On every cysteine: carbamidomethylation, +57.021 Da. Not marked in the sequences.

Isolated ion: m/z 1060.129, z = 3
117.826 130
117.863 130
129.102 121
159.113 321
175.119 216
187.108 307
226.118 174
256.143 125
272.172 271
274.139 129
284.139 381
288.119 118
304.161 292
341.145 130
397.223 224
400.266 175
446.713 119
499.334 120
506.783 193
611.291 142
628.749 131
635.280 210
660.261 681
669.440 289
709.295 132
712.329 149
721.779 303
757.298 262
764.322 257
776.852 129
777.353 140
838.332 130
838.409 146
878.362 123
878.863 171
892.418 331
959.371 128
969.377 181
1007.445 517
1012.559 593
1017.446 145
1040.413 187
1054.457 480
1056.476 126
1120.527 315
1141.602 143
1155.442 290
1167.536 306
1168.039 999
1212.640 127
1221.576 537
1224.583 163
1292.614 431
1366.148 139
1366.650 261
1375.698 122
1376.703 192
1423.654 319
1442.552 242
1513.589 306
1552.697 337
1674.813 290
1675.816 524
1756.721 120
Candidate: ERYMEEMADTADAIEMATLDKEMAEER
Confidence in the match: confident
Elemental formula: C129H208N34O51S4
Explained intensity: 47%
Observed mass: 3177.365 Da
Interpreted peaks: {"y1": 175.119, "y2": 304.161, "y5": 635.280, "y6": 764.322, "y7": 892.418, "y7^2": 446.713, "y8": 1007.445, "y9": 1120.527, "y10": 1221.576, "y10^2": 611.291, "y11": 1292.614, "y12": 1423.654, "y12^2": 712.329, "y13": 1552.697, "y13^2": 776.852, "b5": 709.295, "b6": 838.332, "b7": 969.377, "b8": 1040.413, "b9": 1155.442, "b10^2": 628.749, "b12": 1442.552, "b12^2": 721.779, "b13": 1513.589, "b13^2": 757.298, "b15^2": 878.362, "parent-NH3^3": 1054.457, "internal ADT": 288.119, "y13^2 iso1": 777.353, "b15^2 iso1": 878.863}

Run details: The biological source of the sample is Homo sapiens. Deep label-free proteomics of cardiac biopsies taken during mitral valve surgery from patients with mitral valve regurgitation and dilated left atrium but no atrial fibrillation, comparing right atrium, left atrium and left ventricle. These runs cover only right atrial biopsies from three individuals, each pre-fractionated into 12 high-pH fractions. Recorded for this sample: material: right atrium biopsy; clinical group: mitral valve regurgitation; fraction: 9. Enzyme: trypsin. Mass spectrometer: Q Exactive. Fragmentation method: HCD.